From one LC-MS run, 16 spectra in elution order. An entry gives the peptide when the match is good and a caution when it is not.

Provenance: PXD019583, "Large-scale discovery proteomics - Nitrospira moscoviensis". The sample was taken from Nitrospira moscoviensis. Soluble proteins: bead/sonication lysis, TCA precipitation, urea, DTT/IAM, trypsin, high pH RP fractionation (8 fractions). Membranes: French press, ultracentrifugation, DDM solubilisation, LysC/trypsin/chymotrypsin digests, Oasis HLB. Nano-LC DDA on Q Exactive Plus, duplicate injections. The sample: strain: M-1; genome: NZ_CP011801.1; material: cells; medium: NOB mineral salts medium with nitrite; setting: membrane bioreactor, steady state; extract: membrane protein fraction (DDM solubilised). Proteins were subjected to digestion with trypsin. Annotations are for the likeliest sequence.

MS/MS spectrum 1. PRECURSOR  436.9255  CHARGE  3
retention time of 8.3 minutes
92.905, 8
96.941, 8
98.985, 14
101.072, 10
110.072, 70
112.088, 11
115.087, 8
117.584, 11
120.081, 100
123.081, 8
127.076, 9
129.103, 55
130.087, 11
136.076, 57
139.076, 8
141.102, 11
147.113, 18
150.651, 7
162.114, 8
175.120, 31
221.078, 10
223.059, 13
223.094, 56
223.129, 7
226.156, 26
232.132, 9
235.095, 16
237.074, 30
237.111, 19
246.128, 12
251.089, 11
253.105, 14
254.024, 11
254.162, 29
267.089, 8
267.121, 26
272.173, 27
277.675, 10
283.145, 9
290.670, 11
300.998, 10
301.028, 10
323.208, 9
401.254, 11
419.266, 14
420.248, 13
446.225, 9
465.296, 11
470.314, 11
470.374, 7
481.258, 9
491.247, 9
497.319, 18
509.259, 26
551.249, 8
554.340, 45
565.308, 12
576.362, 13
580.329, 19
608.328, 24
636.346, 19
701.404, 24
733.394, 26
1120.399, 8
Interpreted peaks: 136.076: immonium Y, 175.120: y1, 254.162: b2, 733.394: y6, 636.346: y5, 576.362: b5, 565.308: y4, 112.088: immonium R-17, 101.072: immonium Q
Shortlist:
1. RPPPKPAQVYR 98%
Explained intensity: 18%

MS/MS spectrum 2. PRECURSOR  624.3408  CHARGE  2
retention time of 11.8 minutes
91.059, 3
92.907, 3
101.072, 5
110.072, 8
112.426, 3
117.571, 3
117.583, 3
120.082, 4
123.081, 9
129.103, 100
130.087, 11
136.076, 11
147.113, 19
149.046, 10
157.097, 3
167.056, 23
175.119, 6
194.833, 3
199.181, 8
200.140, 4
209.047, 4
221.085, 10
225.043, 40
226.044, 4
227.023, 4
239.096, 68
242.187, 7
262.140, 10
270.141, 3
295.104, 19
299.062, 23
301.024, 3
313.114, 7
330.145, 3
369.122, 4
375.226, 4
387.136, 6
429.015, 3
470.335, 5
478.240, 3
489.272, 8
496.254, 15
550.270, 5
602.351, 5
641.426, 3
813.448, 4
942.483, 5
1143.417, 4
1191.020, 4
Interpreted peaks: 129.103: y1-18, 147.113: y1, 130.087: y1-17, 262.140: y2, 489.272: y4, 242.187: b2, 602.351: y5, 101.072: immonium Q, 375.226: y3, 813.448: y7-64
Shortlist:
1. LKEM[Oxidation]QLNLDK 90%
Explained intensity: 33%

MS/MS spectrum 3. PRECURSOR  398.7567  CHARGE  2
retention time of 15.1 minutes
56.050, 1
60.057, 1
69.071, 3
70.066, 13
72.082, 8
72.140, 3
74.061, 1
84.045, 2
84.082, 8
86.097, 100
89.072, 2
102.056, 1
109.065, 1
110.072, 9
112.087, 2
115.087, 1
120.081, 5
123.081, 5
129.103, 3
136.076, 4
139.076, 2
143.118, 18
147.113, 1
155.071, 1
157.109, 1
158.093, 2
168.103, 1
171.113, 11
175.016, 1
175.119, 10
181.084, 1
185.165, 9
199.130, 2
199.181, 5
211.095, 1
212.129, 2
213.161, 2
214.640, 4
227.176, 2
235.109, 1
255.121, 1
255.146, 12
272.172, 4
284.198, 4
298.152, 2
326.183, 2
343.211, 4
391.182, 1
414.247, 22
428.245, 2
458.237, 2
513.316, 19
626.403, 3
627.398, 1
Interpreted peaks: 86.097: immonium L/I, 414.247: y4, 513.316: y5, 143.118: a2, 70.066: immonium P, 255.146: y2-17, 171.113: b2, 175.119: y1, 185.165: int(IV-28), 72.082: immonium V, 199.181: int(LI-28), 284.198: b3, 343.211: y3, 272.172: y2, 626.403: y6, 326.183: y3-17, 227.176: int(LI), 158.093: y1-17, 213.161: int(IV), 112.087: immonium R-17, 157.109: y1-18
Shortlist:
1. GLIVAAPR 99%
Explained intensity: 76%

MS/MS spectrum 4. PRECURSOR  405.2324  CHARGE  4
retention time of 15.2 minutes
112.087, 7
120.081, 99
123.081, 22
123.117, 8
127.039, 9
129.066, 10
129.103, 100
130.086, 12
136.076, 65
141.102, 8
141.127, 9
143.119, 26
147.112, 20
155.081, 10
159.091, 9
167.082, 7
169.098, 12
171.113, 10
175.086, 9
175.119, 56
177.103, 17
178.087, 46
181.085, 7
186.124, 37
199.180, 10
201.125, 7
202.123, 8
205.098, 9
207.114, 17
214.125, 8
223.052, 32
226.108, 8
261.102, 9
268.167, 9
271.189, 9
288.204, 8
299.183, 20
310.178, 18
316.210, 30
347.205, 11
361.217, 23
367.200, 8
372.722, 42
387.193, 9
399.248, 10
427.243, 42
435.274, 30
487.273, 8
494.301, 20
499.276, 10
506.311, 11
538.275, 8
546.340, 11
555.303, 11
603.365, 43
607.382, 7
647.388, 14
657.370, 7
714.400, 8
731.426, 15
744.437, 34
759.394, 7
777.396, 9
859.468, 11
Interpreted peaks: 120.081: immonium F, 175.119: y1, 603.365: y5, 427.243: b4, 435.274: y3, 299.183: b3, 731.426: y6, 506.311: y4, 555.303: b6, 399.248: a4, 499.276: b10-18(2+), 271.189: a3, 714.400: y6-17, 538.275: b6-17, 288.204: y2, 214.125: b4(2+), 112.087: immonium R-17, 759.394: b8
Shortlist:
1. RAAQAGFGKQPAFIR 99%
Explained intensity: 33%

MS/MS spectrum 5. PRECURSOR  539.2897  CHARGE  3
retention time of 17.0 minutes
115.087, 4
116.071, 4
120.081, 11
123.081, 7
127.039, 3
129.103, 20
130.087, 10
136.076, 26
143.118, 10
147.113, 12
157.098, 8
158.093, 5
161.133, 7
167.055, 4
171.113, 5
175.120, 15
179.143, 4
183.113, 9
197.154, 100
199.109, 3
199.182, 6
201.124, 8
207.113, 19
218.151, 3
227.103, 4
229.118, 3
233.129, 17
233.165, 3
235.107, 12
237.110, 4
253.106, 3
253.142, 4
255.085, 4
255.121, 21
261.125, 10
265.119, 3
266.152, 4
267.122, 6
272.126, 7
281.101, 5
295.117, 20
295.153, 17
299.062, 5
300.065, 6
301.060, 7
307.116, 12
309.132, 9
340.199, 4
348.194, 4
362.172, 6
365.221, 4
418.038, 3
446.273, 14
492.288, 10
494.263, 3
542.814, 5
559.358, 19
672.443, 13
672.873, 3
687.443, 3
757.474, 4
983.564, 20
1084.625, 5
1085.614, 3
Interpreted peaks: 136.076: immonium Y, 983.564: y9, 129.103: a2, 147.113: y1, 130.087: y1-17, 492.288: y9(2+), 157.098: b2, 272.126: b3, 362.172: int(PYT), 542.814: y10(2+), 1084.625: y10, 757.474: y7, 672.873: y12(2+)
Shortlist:
1. VGDPYTPEAVRGQVK 90%
Explained intensity: 22%

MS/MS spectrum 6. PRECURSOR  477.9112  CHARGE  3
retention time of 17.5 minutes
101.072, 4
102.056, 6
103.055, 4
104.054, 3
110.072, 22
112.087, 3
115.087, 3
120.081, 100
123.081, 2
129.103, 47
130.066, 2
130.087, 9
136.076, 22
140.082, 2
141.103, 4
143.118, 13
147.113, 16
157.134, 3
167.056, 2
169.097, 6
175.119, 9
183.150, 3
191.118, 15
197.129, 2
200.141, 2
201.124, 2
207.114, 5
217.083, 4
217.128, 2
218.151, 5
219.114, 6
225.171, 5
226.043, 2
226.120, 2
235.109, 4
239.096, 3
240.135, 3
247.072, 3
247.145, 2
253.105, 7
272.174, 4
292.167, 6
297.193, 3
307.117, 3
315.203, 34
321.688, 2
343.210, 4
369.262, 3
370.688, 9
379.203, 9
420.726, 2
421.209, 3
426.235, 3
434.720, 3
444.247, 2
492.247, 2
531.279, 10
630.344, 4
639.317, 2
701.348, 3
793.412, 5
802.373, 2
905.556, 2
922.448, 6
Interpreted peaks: 120.081: immonium F, 129.103: y1-18, 315.203: y3, 136.076: immonium Y, 147.113: y1, 191.118: a2, 531.279: y5, 130.087: y1-17, 169.097: int(PA), 219.114: b2, 922.448: y8, 102.056: immonium E, 292.167: int(YK), 207.114: int(AY-28), 218.151: y2, 793.412: y7, 141.103: int(PA-28), 235.109: int(AY), 630.344: y6, 217.083: int(SE), 426.235: y4-18, 297.193: y3-18, 421.209: int(YKE), 802.373: b6, 200.141: y2-18, 639.317: b5, 201.124: y2-17, 492.247: int(AYKE), 444.247: y4
Shortlist:
1. FAYKEYVSEPAK 99%
Explained intensity: 69%

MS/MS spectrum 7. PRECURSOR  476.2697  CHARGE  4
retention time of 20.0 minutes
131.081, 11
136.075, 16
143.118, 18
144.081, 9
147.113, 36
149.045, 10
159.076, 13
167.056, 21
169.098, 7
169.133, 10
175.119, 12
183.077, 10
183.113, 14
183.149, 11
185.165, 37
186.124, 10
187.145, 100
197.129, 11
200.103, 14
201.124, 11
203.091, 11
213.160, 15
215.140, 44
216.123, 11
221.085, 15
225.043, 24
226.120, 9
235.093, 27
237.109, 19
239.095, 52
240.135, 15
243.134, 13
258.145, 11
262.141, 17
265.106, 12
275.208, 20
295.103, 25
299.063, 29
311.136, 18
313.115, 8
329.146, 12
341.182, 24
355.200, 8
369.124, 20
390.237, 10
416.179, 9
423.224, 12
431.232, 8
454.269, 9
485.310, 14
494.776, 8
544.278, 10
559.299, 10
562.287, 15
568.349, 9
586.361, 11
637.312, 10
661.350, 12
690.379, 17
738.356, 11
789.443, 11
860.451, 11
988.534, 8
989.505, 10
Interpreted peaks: 147.113: y1, 262.141: y2, 562.287: y5, 485.310: b5, 661.350: y6, 860.451: y8, 586.361: b6, 544.278: y5-18, 989.505: y9, 568.349: b6-18
Shortlist:
1. KVSAVTLTIEAQVGKDDK 90%
Explained intensity: 14%

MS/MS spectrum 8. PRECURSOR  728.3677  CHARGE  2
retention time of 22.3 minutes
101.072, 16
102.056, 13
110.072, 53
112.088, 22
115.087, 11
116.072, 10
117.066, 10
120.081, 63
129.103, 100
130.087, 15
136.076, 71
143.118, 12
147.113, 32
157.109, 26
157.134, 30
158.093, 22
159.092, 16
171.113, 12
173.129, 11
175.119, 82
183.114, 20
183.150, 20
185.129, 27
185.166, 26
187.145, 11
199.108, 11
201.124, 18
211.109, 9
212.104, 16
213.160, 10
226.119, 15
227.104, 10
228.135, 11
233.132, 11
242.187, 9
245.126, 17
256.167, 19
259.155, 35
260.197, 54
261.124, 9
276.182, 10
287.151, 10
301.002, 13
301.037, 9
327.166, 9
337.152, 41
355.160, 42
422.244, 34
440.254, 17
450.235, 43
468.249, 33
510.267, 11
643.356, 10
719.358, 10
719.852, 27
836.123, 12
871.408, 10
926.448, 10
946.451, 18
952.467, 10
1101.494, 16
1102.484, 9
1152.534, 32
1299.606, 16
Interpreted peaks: 175.119: y1, 120.081: immonium F, 355.160: y6-17(2+), 1152.534: y10, 719.852: precursor-17(2+), 158.093: y1-17, 946.451: b8, 245.126: y2-17, 1299.606: y11, 510.267: y4, 276.182: a2, 719.358: precursor-18(2+), 287.151: b2-17, 926.448: y8, 643.356: b5
Shortlist:
1. RFPELSSETFSR 99%
Explained intensity: 27%

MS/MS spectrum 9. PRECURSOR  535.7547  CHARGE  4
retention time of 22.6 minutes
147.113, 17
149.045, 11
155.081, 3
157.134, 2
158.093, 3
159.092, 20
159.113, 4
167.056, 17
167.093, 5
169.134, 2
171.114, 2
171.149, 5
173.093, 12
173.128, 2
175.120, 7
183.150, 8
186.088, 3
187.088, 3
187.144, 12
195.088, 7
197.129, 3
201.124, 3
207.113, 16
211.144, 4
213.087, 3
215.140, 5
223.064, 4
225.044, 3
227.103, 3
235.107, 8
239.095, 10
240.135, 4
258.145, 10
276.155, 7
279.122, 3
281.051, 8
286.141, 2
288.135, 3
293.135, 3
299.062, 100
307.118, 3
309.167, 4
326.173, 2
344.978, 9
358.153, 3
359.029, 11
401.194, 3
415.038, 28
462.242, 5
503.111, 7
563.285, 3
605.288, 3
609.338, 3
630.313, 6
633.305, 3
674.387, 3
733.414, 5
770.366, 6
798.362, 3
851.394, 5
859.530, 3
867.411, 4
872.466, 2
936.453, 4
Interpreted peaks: 159.092: immonium W, 147.113: y1, 173.093: b2, 258.145: y2-18, 276.155: y2, 770.366: y12(2+), 462.242: y3, 867.411: y14(2+), 936.453: y7, 155.081: b2-18, 563.285: y4
Shortlist:
1. TAAYGHFGRNEPEFTWEK 90%
Explained intensity: 19%

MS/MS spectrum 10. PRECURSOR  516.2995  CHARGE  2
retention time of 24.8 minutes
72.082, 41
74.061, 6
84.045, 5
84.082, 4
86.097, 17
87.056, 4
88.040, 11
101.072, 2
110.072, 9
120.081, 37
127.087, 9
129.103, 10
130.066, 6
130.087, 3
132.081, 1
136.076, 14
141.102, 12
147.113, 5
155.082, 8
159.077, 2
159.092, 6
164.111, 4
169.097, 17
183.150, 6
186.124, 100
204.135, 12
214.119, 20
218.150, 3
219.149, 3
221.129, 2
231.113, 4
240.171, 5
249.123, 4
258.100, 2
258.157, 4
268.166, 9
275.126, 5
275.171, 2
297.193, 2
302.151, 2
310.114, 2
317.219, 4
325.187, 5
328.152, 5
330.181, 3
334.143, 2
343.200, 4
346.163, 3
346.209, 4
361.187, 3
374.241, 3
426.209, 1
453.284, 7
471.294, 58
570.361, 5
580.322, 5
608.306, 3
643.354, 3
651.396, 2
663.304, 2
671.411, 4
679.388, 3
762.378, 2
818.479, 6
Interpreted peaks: 186.124: a2, 471.294: y5, 72.082: immonium V, 120.081: immonium F, 214.119: b2, 86.097: immonium L/I, 204.135: y2, 129.103: y1-18, 268.166: int(PGI), 127.087: int(PG-28), 155.082: int(PG), 74.061: immonium T, 818.479: y8, 570.361: y6, 147.113: y1, 325.187: int(PGIG), 317.219: y3, 231.113: int(FT-18), 84.082: immonium K-17, 87.056: a1, 249.123: int(FT), 671.411: y7, 130.087: y1-17, 374.241: y4, 361.187: b3, 221.129: int(FT-28)
Shortlist:
1. NVFTVPGIGK 99%
Explained intensity: 69%

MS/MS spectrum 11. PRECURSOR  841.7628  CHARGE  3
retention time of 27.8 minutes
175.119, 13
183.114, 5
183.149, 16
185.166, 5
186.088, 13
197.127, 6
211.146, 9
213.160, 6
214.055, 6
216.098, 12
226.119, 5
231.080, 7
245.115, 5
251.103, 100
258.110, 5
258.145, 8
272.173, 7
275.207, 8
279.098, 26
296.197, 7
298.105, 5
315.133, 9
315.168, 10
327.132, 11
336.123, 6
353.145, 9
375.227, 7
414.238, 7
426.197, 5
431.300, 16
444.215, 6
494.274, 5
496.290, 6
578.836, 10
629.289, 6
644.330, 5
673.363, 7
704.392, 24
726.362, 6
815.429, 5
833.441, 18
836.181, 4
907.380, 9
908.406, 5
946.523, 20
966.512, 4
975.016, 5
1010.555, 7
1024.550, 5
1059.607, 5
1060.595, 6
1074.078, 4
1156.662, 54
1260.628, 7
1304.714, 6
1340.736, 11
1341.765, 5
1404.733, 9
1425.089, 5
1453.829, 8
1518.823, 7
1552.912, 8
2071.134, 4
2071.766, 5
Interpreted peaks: 251.103: a2, 1156.662: y11, 279.098: b2, 704.392: y7, 946.523: y9, 833.441: y8, 431.300: y4, 183.149: int(PL-28), 186.088: int(GQ), 216.098: int(SQ), 578.836: y11(2+), 315.168: int(SQV), 211.146: int(PL), 1404.733: y13, 907.380: b8, 315.133: int(GQE), 275.207: y2, 1453.829: y14-64, 414.238: int(SQVV), 213.160: int(VI), 336.123: b3, 258.110: int(QE), 815.429: y8-18, 1059.607: y10, 185.166: int(VI-28)
Shortlist:
1. DYGQESQVVITM[Oxidation]PLLEGTDGVKK 99%
Explained intensity: 62%

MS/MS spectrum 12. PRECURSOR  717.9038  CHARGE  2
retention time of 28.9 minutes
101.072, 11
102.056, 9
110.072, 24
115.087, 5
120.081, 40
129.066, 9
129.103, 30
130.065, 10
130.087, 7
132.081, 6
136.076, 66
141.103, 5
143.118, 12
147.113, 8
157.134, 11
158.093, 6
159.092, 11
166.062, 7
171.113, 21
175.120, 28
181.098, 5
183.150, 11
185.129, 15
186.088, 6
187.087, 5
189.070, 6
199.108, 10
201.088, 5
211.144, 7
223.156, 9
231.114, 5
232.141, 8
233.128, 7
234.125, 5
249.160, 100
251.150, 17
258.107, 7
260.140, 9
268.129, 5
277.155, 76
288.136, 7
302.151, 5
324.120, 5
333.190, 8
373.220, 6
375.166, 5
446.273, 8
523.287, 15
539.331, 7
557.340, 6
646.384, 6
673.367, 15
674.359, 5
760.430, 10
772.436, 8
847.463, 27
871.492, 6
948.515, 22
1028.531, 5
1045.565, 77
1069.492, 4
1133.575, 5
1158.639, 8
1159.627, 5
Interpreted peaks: 249.160: a2, 1045.565: y10, 277.155: b2, 136.076: immonium Y, 175.120: y1, 847.463: y8, 948.515: y9, 171.113: int(PT-28), 523.287: y10(2+), 183.150: int(LP-28), 199.108: int(PT), 760.430: y7, 232.141: y2, 446.273: y4, 333.190: y3, 1158.639: y11, 211.144: int(LP), 158.093: y1-17, 646.384: y6, 181.098: int(PT-18), 1028.531: y10-17
Shortlist:
1. LYLPTSNSLLTGR 99%
Explained intensity: 57%

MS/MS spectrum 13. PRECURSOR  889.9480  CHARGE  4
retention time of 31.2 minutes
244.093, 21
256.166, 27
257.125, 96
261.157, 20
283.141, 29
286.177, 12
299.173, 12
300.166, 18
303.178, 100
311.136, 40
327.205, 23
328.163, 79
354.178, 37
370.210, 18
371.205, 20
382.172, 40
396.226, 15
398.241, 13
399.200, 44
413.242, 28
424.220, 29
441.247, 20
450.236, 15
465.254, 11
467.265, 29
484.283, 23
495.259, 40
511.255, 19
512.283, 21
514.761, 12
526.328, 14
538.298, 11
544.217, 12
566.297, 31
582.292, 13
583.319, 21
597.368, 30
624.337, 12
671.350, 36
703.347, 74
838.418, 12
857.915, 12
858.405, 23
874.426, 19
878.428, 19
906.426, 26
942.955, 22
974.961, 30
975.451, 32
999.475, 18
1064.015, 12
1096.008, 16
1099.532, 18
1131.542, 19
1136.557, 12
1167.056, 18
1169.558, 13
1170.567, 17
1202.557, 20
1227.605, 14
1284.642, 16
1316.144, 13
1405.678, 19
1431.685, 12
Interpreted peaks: 303.178: y3, 257.125: b3, 328.163: b4, 703.347: y13(2+), 399.200: b5, 495.259: b6-17, 311.136: b4-17, 382.172: b5-17, 671.350: y13-64(2+), 566.297: b7-17, 974.961: y18(2+), 256.166: int(AAL), 906.426: y17(2+), 327.205: int(AALA), 942.955: y18-64(2+), 583.319: b7, 512.283: b6, 244.093: int(EGG), 1202.557: y23(2+), 371.205: a5, 1131.542: y21(2+), 874.426: y17-64(2+), 1405.678: y13, 1099.532: y21-64(2+), 300.166: a4, 370.210: int(NAAL), 1167.056: y22(2+), 1170.567: y23-64(2+), 1096.008: y20(2+), 1316.144: y26(2+), 1064.015: y20-64(2+), 299.173: int(GGLA), 286.177: int(ALT)
Shortlist:
1. AANAALALTEGGLAAAEIHGYADTRPVM[Oxidation]ANTTDAGR 90%
Explained intensity: 64%

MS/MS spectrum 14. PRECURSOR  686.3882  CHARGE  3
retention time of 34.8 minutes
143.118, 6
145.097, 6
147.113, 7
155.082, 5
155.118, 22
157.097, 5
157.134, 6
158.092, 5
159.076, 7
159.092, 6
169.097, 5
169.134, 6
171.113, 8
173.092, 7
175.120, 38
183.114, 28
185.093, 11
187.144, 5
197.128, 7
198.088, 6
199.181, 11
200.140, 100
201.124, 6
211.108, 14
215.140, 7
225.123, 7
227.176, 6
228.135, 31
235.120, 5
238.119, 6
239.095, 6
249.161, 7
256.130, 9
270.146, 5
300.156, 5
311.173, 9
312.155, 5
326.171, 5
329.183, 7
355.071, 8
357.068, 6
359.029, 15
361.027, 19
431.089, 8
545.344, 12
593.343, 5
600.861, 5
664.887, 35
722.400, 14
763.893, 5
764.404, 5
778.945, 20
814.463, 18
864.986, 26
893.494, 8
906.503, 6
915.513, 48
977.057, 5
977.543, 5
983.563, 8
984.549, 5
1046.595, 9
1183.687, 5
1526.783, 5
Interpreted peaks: 200.140: a2, 915.513: y17(2+), 175.120: y1, 664.887: y12(2+), 228.135: b2, 183.114: int(SI-18), 864.986: y16(2+), 778.945: y14(2+), 814.463: y15(2+), 722.400: y13(2+), 211.108: b2-17, 545.344: y5, 311.173: b3-18, 983.563: y9-17, 171.113: int(IG), 329.183: b3, 159.076: int(GT), 215.140: int(LT), 197.128: int(LT-18), 173.092: int(TA), 143.118: int(IG-28), 906.503: y17-18(2+), 201.124: int(SI), 145.097: int(TA-28), 158.092: y1-17, 155.082: int(TA-18), 600.861: y11(2+), 312.155: b3-17, 1183.687: y11-17, 187.144: int(LT-28), 300.156: int(ALD)
Shortlist:
1. NLTTALDQSIGRLELGTVR 99%
Explained intensity: 67%

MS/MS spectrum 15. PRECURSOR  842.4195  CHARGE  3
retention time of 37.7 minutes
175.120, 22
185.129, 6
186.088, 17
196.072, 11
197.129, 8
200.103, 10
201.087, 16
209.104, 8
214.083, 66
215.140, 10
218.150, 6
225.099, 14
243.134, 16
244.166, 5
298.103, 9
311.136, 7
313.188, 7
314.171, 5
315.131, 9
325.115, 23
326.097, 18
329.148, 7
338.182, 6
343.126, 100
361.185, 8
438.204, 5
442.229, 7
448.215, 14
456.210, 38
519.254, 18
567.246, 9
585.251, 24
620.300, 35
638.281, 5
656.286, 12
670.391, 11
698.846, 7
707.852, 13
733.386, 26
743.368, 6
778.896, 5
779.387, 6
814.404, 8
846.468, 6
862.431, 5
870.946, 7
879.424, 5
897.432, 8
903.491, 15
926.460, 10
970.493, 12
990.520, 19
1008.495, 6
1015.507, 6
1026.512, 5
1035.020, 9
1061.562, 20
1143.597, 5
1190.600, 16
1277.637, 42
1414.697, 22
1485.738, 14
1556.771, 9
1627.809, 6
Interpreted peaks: 670.391: y7, 442.229: y9-17(2+), 218.150: y2, 1015.507: y10, 1008.495: y19-17(2+), 1143.597: y11
Shortlist:
1. [Gln->pyro-Glu]-QSFFGSEDLFQIKDETPGQAVAK 60%

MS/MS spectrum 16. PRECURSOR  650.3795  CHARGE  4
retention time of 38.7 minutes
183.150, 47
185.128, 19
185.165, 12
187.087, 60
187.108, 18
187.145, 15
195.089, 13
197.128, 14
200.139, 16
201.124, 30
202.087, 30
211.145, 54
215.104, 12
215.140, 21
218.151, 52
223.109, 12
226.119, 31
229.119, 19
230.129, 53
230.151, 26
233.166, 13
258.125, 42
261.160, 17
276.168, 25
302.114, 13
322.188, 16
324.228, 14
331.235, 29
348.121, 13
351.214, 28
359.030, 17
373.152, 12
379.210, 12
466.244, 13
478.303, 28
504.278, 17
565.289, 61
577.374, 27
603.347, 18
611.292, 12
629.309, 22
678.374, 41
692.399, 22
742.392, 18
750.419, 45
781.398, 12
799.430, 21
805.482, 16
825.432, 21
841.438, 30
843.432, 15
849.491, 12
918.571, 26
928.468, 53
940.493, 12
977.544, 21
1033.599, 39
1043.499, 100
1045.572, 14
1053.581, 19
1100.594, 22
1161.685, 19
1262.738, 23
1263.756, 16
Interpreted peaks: 218.151: y2, 1033.599: y9, 201.124: y2-17, 331.235: y3, 478.303: y4, 577.374: y5, 918.571: y8, 1262.738: y11, 692.399: y6, 1161.685: y10, 603.347: b12-18(2+), 200.139: y2-18, 805.482: y7, 324.228: int(PLI), 781.398: b8-18, 379.210: int(IAGH)
Shortlist:
1. AVIAGHSYITPLITKDLLDVFLAK 90%
Explained intensity: 24%
Likely interfering peptide: AWDSYLGWFR/2 at m/z 650.81, with 258.125: b2, 322.188: y2, 373.152: b3, 565.289: y4, 678.374: y5, 841.438: y6, 928.468: y7, 1043.499: y8